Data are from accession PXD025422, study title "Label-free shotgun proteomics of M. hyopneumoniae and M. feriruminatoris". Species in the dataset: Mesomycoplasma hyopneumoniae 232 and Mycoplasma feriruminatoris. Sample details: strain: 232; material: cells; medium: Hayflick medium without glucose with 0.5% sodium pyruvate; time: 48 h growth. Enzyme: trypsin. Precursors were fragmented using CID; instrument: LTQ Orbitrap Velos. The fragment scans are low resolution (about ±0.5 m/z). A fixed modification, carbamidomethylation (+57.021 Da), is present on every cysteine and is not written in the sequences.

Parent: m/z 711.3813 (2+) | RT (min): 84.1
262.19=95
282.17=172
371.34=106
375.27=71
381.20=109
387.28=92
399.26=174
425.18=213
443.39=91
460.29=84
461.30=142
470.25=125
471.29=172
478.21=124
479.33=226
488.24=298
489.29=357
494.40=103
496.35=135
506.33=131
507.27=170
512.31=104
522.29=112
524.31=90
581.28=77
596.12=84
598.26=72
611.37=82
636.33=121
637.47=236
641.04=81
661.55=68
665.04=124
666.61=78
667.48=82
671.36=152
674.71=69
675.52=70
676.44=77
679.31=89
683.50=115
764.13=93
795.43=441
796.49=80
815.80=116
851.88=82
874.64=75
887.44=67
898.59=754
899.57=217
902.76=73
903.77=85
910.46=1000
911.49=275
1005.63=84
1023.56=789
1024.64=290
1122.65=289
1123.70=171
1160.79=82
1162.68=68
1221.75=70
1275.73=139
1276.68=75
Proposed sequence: ISVVLDSADDFIK
Estimated confidence: firm, 99%
PTMs: none | Chemical formula: C64H104N14O22 | Calculated monoisotopic mass: 1420.7450 Da | Matched intensity: 45% | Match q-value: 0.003 | Protein: DUF1410 domain-containing protein (mhp446, Q600K9) | Position in protein: 499-511 | Taxon: Mesomycoplasma hyopneumoniae
Matched peaks:
262.19=95 n/a
282.17=172 b3-H2O
371.34=106 a4
375.27=71 n/a
381.20=109 n/a
387.28=92 n/a
399.26=174 b4
425.18=213 n/a
443.39=91 n/a
460.29=84 n/a
461.30=142 n/a
470.25=125 n/a
471.29=172 n/a
478.21=124 n/a
479.33=226 n/a
488.24=298 n/a
489.29=357 n/a
494.40=103 b5-H2O
496.35=135 n/a
506.33=131 n/a
507.27=170 n/a
512.31=104 b5 or y9 2+
522.29=112 y4
524.31=90 n/a
581.28=77 n/a
596.12=84 n/a
598.26=72 n/a
611.37=82 y11 2+
636.33=121 n/a
637.47=236 y5
641.04=81 n/a
661.55=68 n/a
665.04=124 n/a
666.61=78 n/a
667.48=82 n/a
671.36=152 n/a
674.71=69 n/a
675.52=70 n/a
676.44=77 n/a
679.31=89 n/a
683.50=115 n/a
764.13=93 n/a
795.43=441 y7
796.49=80 y7 13C
815.80=116 n/a
851.88=82 n/a
874.64=75 n/a
887.44=67 n/a
898.59=754 n/a
899.57=217 n/a
902.76=73 n/a
903.77=85 n/a
910.46=1000 y8
911.49=275 y8 13C
1005.63=84 n/a
1023.56=789 y9
1024.64=290 y9 13C
1122.65=289 y10
1123.70=171 y10 13C
1160.79=82 n/a
1162.68=68 b11
1221.75=70 y11
1275.73=139 b12
1276.68=75 b12 13C